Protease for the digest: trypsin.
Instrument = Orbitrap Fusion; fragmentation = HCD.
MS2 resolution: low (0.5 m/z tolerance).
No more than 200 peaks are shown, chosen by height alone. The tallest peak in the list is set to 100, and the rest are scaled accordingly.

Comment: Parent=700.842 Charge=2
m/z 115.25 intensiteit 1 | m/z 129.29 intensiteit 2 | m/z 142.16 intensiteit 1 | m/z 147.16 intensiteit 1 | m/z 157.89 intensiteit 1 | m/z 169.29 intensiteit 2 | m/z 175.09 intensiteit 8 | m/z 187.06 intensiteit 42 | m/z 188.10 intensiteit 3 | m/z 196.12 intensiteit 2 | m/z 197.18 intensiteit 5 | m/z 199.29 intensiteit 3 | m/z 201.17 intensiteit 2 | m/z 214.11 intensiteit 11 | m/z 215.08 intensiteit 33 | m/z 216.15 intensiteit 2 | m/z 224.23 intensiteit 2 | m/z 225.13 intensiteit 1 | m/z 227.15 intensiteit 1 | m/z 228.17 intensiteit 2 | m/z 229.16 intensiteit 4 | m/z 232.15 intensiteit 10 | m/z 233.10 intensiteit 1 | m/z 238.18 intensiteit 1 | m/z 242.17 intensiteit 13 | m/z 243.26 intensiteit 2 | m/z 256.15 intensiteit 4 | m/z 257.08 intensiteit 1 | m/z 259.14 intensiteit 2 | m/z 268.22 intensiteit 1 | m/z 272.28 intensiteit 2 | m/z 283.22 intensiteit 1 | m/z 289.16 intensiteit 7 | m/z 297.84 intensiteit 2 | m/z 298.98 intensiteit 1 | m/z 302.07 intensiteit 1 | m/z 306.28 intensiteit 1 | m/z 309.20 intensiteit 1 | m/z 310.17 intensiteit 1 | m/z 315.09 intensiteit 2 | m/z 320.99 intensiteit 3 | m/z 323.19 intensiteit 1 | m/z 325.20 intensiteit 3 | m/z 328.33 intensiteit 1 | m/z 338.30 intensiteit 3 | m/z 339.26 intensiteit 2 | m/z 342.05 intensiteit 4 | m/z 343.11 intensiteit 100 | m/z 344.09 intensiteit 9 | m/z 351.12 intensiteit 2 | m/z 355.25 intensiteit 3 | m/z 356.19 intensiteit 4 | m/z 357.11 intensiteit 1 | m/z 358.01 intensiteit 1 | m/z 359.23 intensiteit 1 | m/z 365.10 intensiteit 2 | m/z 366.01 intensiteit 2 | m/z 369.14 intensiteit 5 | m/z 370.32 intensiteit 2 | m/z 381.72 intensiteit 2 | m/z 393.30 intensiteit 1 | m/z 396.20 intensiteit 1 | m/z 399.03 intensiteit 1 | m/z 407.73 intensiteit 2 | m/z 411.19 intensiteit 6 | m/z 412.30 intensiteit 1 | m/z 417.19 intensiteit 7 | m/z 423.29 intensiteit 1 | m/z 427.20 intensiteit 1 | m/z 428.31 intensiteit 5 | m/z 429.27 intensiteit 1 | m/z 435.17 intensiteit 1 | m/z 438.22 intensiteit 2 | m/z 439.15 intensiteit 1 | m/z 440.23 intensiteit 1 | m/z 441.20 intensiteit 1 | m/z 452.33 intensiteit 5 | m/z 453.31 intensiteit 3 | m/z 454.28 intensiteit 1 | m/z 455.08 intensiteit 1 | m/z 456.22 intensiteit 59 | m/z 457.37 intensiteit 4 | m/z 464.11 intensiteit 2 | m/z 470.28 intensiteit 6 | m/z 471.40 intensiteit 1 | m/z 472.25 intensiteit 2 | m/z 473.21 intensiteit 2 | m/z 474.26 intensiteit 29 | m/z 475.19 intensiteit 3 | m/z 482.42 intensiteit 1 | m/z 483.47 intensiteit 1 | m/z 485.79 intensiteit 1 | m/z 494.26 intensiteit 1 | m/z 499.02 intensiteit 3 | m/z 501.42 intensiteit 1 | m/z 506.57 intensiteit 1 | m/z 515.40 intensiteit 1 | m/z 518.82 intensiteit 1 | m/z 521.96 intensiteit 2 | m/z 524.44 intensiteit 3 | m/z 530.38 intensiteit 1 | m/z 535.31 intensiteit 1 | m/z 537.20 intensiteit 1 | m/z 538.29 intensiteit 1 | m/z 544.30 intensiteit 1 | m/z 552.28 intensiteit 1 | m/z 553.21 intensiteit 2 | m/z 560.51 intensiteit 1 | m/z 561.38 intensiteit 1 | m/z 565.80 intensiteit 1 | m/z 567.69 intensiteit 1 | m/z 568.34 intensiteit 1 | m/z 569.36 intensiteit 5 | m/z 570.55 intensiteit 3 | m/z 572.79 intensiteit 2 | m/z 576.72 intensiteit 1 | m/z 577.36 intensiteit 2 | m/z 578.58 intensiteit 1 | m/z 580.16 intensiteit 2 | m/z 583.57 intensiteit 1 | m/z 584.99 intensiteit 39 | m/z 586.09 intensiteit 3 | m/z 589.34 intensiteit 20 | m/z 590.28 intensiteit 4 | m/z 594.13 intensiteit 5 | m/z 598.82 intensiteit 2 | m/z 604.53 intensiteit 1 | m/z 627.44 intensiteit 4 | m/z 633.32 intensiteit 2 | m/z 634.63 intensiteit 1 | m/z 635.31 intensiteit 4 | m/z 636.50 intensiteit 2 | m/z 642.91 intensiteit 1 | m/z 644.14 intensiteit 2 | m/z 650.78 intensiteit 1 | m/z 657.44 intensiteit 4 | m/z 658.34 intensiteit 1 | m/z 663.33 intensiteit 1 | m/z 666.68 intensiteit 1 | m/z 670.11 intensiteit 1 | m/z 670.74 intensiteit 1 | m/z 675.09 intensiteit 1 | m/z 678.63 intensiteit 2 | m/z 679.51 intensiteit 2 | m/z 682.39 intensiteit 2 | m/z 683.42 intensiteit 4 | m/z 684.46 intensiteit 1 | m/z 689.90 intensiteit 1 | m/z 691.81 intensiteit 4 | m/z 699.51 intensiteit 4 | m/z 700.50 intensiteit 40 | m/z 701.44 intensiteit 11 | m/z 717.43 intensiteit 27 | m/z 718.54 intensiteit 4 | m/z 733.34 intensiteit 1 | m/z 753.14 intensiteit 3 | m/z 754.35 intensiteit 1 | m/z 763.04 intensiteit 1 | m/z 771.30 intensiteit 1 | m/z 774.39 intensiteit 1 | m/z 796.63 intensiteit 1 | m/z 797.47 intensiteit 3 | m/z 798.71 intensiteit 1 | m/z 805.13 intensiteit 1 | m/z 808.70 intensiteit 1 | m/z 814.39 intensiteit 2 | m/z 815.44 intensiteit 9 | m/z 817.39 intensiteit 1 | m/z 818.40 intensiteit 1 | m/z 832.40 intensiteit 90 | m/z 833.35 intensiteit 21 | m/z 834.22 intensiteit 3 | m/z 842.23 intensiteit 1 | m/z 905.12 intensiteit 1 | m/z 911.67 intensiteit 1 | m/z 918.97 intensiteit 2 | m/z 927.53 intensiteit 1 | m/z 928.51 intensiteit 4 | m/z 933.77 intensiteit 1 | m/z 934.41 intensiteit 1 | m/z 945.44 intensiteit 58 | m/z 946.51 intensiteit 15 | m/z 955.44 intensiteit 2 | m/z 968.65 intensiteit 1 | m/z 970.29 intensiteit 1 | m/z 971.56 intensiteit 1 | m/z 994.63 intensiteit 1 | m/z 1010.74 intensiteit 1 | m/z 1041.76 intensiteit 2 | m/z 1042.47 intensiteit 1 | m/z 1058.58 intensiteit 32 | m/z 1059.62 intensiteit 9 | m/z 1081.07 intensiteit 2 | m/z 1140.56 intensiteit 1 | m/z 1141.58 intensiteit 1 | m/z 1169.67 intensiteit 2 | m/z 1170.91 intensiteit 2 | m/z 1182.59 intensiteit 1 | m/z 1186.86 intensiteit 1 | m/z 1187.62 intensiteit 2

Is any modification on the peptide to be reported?
No modification to report.

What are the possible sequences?
DVQLIDQDGQNR (confidence 99%)

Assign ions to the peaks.
175.09 y1 +R | 289.16 y2 +N | 417.19 y3 +Q | 474.26 y4 +G | 589.34 y5 +D | 717.43 y6 +Q | 832.40 y7 +D | 945.44 y8 +I | 473.21 y8 2+ | 1058.58 y9 +L | 215.08 b2 +DV | 343.11 b3 +Q | 456.22 b4 +L | 569.36 b5 +I | 814.39 y7-H2O | 928.51 y8-NH3 | 584.99 y10-H2O 2+ | 197.18 b2-H2O | 325.20 b3-H2O | 187.06 a2 | 315.09 a3 | 428.31 a4 | 691.81 p-H2O 2+ | 457.37 b4 isotope | 475.19 y4 isotope | 570.55 b5 isotope | 590.28 y5 isotope | 718.54 y6 isotope | 833.35 y7 isotope | 946.51 y8 isotope | 1059.62 y9 isotope

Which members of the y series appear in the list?
y1, y2, y3, y4, y5, y6, y7, y8 and y9.